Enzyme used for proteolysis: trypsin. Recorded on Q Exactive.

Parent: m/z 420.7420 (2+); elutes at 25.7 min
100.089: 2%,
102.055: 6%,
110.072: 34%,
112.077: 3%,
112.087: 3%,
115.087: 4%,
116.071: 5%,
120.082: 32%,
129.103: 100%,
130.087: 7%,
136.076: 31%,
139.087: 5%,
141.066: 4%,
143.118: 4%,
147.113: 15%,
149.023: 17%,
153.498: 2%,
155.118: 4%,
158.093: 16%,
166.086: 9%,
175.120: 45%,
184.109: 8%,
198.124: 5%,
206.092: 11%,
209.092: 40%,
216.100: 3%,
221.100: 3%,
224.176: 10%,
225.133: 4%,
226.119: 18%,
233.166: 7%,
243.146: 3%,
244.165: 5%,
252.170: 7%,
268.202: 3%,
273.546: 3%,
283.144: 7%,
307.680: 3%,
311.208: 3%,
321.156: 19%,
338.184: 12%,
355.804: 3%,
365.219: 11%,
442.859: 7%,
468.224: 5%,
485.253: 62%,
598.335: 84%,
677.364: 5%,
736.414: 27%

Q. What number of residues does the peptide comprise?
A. Length: 7 residues.

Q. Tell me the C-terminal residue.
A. Residue: arginine (R).

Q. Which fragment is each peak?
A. {"imm R-NH3": 112.087, "imm F": 120.082, "imm Y": 136.076, "y1-NH3": 158.093, "y1": 175.120, "b3-H2O": 225.133, "b3-NH3": 226.119, "b3": 243.146, "y2-NH3": 321.156, "y2": 338.184, "y3-NH3": 468.224, "y3": 485.253, "y4": 598.335}

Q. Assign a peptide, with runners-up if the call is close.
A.
1. KGGLFYR: 0.95